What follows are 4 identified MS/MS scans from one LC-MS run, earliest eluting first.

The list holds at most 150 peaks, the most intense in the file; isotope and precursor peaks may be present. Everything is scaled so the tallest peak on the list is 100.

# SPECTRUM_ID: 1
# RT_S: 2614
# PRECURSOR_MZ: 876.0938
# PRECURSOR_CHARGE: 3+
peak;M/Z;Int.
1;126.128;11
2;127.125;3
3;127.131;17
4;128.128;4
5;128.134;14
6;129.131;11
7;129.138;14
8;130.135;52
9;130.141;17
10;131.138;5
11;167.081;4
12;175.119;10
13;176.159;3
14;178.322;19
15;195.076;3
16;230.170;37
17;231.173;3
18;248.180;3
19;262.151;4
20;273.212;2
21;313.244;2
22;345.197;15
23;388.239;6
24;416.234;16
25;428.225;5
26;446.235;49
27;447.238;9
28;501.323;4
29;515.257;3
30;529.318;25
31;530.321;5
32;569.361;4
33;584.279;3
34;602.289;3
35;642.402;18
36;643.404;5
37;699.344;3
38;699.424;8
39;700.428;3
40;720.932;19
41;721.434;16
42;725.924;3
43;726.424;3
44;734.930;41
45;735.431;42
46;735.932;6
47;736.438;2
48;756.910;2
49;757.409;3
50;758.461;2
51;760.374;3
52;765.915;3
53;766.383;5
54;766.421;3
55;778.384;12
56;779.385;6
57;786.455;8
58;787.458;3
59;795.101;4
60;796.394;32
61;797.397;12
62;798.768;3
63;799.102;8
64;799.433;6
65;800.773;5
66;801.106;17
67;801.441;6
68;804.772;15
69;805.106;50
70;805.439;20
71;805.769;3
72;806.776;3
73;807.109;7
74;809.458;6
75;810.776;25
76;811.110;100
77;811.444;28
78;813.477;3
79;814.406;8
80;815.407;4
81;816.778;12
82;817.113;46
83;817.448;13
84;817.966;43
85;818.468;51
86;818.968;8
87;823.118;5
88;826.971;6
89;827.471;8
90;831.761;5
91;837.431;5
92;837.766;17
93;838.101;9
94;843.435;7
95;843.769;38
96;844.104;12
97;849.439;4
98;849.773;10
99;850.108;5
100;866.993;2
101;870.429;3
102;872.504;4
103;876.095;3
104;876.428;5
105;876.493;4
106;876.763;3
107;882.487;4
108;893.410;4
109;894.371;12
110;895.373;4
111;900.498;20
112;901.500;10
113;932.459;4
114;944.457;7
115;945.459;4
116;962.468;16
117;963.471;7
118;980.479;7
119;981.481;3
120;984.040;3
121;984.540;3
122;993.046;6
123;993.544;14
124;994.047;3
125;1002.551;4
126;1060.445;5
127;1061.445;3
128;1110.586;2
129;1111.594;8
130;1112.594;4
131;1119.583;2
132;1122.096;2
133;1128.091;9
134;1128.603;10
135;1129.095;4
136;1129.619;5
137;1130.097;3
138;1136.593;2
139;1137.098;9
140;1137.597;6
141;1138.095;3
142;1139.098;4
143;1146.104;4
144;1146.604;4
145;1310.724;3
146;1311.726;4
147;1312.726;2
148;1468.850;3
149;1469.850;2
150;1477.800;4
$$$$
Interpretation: (tmt)-DALLGSNPNK(tmt)PS(ph)PPSS(ph)PSSR, fairly confident
From protein: Myomesin-1 (Myom1, Q62234); Stretches of unproven order: P8-N9, P11-S12, P13-S16, P17-S18
Annotation: tag reporter 126.128, tag reporter 127.125, tag reporter 127.131, tag reporter 128.128, tag reporter 128.134, tag reporter 129.131, tag reporter 129.138, tag reporter 130.135, tag reporter 130.141, tag reporter 131.138, y1 175.119, intact tag 230.170, intact tag M+1 231.173, y2 262.151, b1 345.197, a2 388.239, b2 416.234, y4-H2O 428.225, y4 446.235, y4 M+1 447.238, a3 501.323, y5-H3PO4 515.257, b3 529.318, b3 M+1 530.321, int. PNK(tmt) 569.361, y6-H3PO4 602.289, b4 642.402, b4 M+1 643.404, y7-H3PO4 699.344, b5 699.424, b5 M+1 700.428, b10-H2O²⁺ 725.924, b10-H2O²⁺ M+1 726.424, b10²⁺ 734.930, b10²⁺ M+1 735.431, b10²⁺ M+2 735.932, b10²⁺ M+3 736.438, a6 758.461, y12-H3PO4²⁺ 766.383, b6 786.455, b6 M+1 787.458, y8-H3PO4 796.394, y8-H3PO4 M+1 797.397, b12-H3PO4²⁺ 817.966, b12-H3PO4²⁺ M+1 818.468, b12-H3PO4²⁺ M+2 818.968, prec-H3PO4³⁺ 843.435, a7 872.504, prec³⁺ 876.095, prec³⁺ M+1 876.428, prec³⁺ M+2 876.763, b7-H2O 882.487, y8 894.371, y8 M+1 895.373, b7 900.498, b7 M+1 901.500, y10-H3PO4 1060.445, y10-H3PO4 M+1 1061.445, b9 1111.594, b9 M+1 1112.594, b10 1468.850, b10 M+1 1469.850

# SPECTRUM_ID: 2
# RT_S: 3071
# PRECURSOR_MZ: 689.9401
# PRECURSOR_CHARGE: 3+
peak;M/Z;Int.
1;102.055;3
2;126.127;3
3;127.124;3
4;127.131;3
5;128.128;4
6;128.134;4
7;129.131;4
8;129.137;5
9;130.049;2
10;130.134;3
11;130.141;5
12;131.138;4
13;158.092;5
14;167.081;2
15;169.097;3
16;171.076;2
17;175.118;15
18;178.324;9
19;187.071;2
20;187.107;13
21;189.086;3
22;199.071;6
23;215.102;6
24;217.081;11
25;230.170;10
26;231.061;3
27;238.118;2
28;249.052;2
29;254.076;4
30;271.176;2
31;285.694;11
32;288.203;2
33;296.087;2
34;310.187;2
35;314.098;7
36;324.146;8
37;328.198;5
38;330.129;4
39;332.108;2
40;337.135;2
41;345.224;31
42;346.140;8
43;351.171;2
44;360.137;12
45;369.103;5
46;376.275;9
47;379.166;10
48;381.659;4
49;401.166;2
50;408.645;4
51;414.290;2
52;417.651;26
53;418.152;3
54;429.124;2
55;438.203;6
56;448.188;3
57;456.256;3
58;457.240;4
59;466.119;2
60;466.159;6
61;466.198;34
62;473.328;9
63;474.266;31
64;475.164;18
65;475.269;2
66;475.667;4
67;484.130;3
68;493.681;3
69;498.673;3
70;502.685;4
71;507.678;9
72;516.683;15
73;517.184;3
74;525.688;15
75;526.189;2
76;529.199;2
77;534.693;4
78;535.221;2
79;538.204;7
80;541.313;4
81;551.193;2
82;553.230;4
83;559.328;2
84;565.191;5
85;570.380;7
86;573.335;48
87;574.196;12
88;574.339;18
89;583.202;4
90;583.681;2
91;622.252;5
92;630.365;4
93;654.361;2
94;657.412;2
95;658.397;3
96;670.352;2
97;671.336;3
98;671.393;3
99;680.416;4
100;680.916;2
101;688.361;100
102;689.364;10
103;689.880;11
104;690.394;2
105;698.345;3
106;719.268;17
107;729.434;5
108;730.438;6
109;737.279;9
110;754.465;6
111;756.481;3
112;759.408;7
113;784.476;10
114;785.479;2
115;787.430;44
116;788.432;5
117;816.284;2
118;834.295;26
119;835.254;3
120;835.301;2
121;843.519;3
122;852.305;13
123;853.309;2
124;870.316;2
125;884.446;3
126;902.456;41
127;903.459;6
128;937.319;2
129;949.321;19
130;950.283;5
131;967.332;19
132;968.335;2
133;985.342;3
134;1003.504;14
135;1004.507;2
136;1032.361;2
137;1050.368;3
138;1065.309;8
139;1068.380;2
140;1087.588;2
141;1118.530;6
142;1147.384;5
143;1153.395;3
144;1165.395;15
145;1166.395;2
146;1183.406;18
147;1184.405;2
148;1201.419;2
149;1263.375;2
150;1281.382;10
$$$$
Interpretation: (tmt)-C(mmts)SSS(ph)DDDTDVDVEGLR, fairly confident; or (tmt)-C(mmts)SS(ph)SDDDTDVDVEGLR, doubtful
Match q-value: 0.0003; From protein: Pre-B-cell leukemia transcription factor-interacting protein 1 (Pbxip1, Q3TVI8); Stretches of unproven order: S4-D5, V10-D11
Annotation (first sequence): imm. E 102.055, tag reporter 126.127, tag reporter 127.124, tag reporter 127.131, tag reporter 128.128, tag reporter 128.134, tag reporter 129.131, tag reporter 129.137, tag reporter 130.134, tag reporter 130.141, tag reporter 131.138, y1-NH3 158.092, y1 175.118, int. EG 187.071, int. DV-CO 187.107, int. DT-CO 189.086, int. DT-H2O 199.071, int. DV 215.102, int. DT 217.081, intact tag 230.170, int. DD 231.061, y2-NH3 271.176, y2 288.203, int. DDT-H2O 314.098, y3-NH3 328.198, int. DVD 330.129, int. DDT 332.108, y3 345.224, a1 351.171, b1 379.166, int. DVEG 401.166, a2 438.203, b2-H2O 448.188, y4-H2O 456.256, y4-NH3 457.240, b2 466.198, y4 474.266, y4 M+1 475.269, b3-H2O 535.221, b3 553.230, y5 573.335, y5 M+1 574.339, b4-H3PO4 622.252, y6-H2O 670.352, y6-NH3 671.336, b5-H3PO4 737.279, y7 787.430, y7 M+1 788.432, b5 835.254, b6-H3PO4 852.305, b6-H3PO4 M+1 853.309, y8-H2O 884.446, y8 902.456, y8 M+1 903.459, b6 950.283, b7-H3PO4 967.332, b7-H3PO4 M+1 968.335, y9 1003.504, y9 M+1 1004.507, b7 1065.309, b8-H3PO4 1068.380, y10 1118.530, b9-H3PO4 1183.406, b9-H3PO4 M+1 1184.405, b9-H2O 1263.375, b9 1281.382

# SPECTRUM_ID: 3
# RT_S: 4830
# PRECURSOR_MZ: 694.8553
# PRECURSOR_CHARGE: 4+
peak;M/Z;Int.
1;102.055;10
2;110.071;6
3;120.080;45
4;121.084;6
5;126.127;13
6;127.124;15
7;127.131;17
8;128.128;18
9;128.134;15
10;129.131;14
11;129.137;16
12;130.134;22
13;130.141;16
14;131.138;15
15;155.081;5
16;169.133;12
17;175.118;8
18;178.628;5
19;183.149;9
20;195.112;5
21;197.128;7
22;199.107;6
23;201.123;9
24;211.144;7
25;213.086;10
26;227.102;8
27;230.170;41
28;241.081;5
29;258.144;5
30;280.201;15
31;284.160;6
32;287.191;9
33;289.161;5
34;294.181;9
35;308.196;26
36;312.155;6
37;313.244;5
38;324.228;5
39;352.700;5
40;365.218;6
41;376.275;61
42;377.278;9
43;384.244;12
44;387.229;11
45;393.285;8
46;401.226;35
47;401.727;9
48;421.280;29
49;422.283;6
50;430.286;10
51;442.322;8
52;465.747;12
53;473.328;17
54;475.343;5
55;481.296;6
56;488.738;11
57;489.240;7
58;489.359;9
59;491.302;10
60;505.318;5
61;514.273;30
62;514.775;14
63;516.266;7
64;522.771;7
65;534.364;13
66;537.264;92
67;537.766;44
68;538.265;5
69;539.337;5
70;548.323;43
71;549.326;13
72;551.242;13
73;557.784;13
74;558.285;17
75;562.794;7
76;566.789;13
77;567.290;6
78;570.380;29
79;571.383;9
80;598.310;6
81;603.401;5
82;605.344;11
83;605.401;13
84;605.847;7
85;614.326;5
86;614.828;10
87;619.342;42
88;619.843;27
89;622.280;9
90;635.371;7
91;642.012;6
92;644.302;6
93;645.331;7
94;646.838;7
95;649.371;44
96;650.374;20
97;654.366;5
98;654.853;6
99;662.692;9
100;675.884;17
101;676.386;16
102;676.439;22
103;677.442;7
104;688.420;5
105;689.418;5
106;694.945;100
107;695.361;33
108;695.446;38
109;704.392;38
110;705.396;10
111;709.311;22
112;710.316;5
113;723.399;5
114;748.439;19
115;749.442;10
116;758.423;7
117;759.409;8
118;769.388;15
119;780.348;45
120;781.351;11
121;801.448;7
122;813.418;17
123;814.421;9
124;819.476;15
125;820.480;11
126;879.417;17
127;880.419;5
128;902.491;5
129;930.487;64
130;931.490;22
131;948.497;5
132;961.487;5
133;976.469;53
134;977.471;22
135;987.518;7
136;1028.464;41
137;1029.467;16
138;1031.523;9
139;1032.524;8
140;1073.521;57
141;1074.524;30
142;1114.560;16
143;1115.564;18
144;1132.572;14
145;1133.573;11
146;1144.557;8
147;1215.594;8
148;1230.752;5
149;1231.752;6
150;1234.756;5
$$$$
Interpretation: (tmt)-GPPPGS(ph)PEPPILLAAPPVASAC(mmts)LGGR, confident
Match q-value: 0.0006; From protein: Microtubule cross-linking factor 1 (Mtcl1, Q3UHU5); Stretches of unproven order: P4-G5, S6-E8, P9-L13, C22-L23
Annotation: imm. E 102.055, tag reporter 126.127, tag reporter 127.124, tag reporter 127.131, tag reporter 128.128, tag reporter 128.134, tag reporter 129.131, tag reporter 129.137, tag reporter 130.134, tag reporter 130.141, tag reporter 131.138, y1 175.118, intact tag 230.170, int. VAS 258.144, b1 287.191, y3 289.161, int. PPV 294.181, int. PPI 308.196, int. PIL 324.228, int. APPV 365.218, b2 384.244, int. PPIL 421.280, int. PPIL M+1 422.283, b3 481.296, y10²⁺ 488.738, y10²⁺ M+1 489.240, int. PPILL 534.364, y11²⁺ 537.264, y11²⁺ M+1 537.766, y11²⁺ M+2 538.265, y5 551.242, int. PPILLA 605.401, y6 622.280, b5 635.371, b6-H3PO4 704.392, b6-H3PO4 M+1 705.396, y7 709.311, y7 M+1 710.316, y8 780.348, y8 M+1 781.351, b7-H3PO4 801.448, y9 879.417, y9 M+1 880.419, b8-H3PO4 930.487, b8-H3PO4 M+1 931.490, y10 976.469, y10 M+1 977.471, b8 1028.464, b8 M+1 1029.467, y11 1073.521, y11 M+1 1074.524, y12 1144.557, y13 1215.594

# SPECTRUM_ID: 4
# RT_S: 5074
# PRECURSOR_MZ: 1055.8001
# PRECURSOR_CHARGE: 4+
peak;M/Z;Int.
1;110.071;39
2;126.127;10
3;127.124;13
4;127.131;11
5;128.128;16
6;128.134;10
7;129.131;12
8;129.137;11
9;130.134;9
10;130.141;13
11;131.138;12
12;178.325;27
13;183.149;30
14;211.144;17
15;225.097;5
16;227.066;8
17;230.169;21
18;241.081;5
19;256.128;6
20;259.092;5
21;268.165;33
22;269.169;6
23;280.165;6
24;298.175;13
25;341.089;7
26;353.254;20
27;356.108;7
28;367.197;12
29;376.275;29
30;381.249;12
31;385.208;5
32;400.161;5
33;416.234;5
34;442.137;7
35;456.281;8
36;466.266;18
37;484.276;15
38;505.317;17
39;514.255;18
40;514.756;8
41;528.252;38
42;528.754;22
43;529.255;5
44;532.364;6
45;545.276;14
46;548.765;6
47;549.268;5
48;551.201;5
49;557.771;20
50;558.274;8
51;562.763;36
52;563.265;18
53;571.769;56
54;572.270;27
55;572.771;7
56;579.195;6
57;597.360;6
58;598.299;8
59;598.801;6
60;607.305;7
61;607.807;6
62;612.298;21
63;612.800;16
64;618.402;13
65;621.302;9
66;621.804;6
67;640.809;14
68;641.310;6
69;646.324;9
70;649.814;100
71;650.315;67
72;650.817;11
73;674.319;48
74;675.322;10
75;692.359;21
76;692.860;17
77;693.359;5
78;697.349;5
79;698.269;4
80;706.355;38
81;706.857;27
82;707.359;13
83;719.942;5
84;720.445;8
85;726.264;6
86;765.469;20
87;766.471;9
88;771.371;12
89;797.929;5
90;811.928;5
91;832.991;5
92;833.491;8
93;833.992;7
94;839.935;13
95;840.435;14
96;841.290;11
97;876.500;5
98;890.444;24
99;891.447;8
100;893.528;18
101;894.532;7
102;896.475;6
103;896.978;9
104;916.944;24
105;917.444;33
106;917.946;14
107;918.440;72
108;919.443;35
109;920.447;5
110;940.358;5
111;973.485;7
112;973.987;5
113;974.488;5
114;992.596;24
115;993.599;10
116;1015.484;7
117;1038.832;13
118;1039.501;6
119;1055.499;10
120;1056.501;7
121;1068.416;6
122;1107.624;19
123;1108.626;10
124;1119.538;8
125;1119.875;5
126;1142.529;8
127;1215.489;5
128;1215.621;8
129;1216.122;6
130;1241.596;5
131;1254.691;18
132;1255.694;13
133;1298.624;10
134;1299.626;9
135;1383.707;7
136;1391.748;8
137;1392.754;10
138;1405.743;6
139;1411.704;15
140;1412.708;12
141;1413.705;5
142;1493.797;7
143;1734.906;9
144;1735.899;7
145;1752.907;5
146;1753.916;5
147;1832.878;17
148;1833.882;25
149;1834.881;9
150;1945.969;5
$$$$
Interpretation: (tmt)-GEEEPFHSVGLPIGLPLSSVIPY(ph)THFDVQFLEK(tmt), fairly confident; or (tmt)-GEEEPFHSVGLPIGLPLSSVIPYT(ph)HFDVQFLEK(tmt), doubtful
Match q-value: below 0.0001; From protein: Myomesin 2 (Myom2, Q14BI5); Stretches of unproven order: G1-E2, P12-G14, P16-V20, P22-T24
Annotation (first sequence): imm. H 110.071, tag reporter 126.127, tag reporter 127.124, tag reporter 127.131, tag reporter 128.128, tag reporter 128.134, tag reporter 129.131, tag reporter 129.137, tag reporter 130.134, tag reporter 130.141, tag reporter 131.138, int. LP-CO 183.149, int. LP 211.144, int. HS 225.097, intact tag 230.169, int. EE-H2O 241.081, int. EE 259.092, int. GLP 268.165, int. GLP M+1 269.169, int. PLS-H2O 280.165, int. PLS 298.175, int. PY(ph) 341.089, y1 376.275, int. GLPI 381.249, int. PLSS 385.208, int. HFD 400.161, b2 416.234, int. PY(ph)T 442.137, int. PLSSV 484.276, y2 505.317, b7²⁺ 528.252, b7²⁺ M+1 528.754, b7²⁺ M+2 529.255, b3 545.276, b8-H2O²⁺ 562.763, b8-H2O²⁺ M+1 563.265, b8²⁺ 571.769, b8²⁺ M+1 572.270, b8²⁺ M+2 572.771, int. PY(ph)TH 579.195, int. PLSSVI 597.360, b9-H2O²⁺ 612.298, b9-H2O²⁺ M+1 612.800, y3 618.402, b9²⁺ 621.302, b9²⁺ M+1 621.804, b10-H2O²⁺ 640.809, b10-H2O²⁺ M+1 641.310, a4 646.324, b10²⁺ 649.814, b10²⁺ M+1 650.315, b10²⁺ M+2 650.817, b4 674.319, b4 M+1 675.322, b11-H2O²⁺ 697.349, b11²⁺ 706.355, b11²⁺ M+1 706.857, b11²⁺ M+2 707.359, int. PY(ph)THF 726.264, y4 765.469, y4 M+1 766.471, b5 771.371, b14²⁺ 839.935, b14²⁺ M+1 840.435, int. PY(ph)THFD 841.290, y5-NH3 876.500, a6 890.444, a6 M+1 891.447, y5 893.528, y5 M+1 894.532, b15²⁺ 896.475, b15²⁺ M+1 896.978, y12²⁺ 916.944, y12²⁺ M+1 917.444, y12²⁺ M+2 917.946, b6 918.440, b6 M+1 919.443, b6 M+2 920.447, y13²⁺ 973.485, y13²⁺ M+1 973.987, y13²⁺ M+2 974.488, y6 992.596, y6 M+1 993.599, y7 1107.624, y7 M+1 1108.626, b8 1142.529, b9 1241.596, y8 1254.691, y8 M+1 1255.694, b10 1298.624, b10 M+1 1299.626, a11 1383.707, y9 1391.748, y9 M+1 1392.754, b11 1411.704, b11 M+1 1412.708, b11 M+2 1413.705, y12 1832.878, y12 M+1 1833.882, y12 M+2 1834.881, y13 1945.969

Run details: Species sampled: Mus musculus. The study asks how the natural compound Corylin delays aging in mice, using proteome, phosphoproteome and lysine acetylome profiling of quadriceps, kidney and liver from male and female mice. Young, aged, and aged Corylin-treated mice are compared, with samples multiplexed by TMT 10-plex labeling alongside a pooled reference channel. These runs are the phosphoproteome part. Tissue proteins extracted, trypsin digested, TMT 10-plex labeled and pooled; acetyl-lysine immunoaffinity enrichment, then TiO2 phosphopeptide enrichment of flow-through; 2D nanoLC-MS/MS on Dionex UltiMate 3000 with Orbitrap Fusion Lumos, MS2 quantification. The sample: strain: C57BL/6J; material: quadriceps muscle; extract: TiO2 phosphopeptide enrichment (acetyl-lysine flow-through); sex: female; mixed groups: young, aged, aged + Corylin, pooled reference. Peptides were generated by digestion with trypsin. MS/MS acquired on Orbitrap Fusion Lumos.